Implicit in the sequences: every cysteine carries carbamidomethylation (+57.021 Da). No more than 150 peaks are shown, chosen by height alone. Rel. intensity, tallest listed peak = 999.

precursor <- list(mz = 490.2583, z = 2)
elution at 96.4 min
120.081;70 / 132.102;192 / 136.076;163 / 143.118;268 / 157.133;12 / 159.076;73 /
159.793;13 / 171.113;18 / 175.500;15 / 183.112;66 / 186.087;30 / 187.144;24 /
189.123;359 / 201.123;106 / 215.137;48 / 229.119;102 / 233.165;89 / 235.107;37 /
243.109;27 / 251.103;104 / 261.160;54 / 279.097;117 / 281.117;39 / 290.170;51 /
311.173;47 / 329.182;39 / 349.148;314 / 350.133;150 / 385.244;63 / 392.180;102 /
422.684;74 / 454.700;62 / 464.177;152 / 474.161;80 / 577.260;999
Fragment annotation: 132.102 y1 | 189.123 y2 | 290.170 y3 | 229.119 b2 | 392.180 b3 | 577.260 b5 | 171.113 y2-18 | 385.244 y4-18 | 201.123 a2 | 159.076 int TG | 186.087 int AN | 187.144 int LT-28 | 215.137 int LT | 235.107 int YA | 251.103 int DY-28 | 279.097 int DY | 311.173 int NLT-18 | 329.182 int NLT | 349.148 int YAN | 350.133 int DYA | 464.177 int DYAN | 136.076 Imm-Y
Putative peptide: IDYANLTGI
Confidence: high, 99%
Mods: none
Molecular formula: C44H70N10O15
Calculated monoisotopic mass: 978.5022 Da
Share of listed intensity explained: 79%
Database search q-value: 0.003
Precursor neutral mass: 978.502 Da
Cleavage: one end was not made by the enzyme
Order taken from the database: I1-D2, A4-N5

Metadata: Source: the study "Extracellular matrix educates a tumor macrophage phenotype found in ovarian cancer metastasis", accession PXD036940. Sample organism: Homo sapiens. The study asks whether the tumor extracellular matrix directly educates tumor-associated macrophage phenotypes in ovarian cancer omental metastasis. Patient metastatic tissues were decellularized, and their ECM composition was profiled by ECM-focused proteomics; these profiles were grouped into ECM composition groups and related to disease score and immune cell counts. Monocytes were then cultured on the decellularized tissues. Sample details: clinical group: ovarian cancer metastasis; extract: ECM enrichment, urea solubilization, trypsin digest. The peptides come from proteins digested with trypsin. MS instrument: Q Exactive.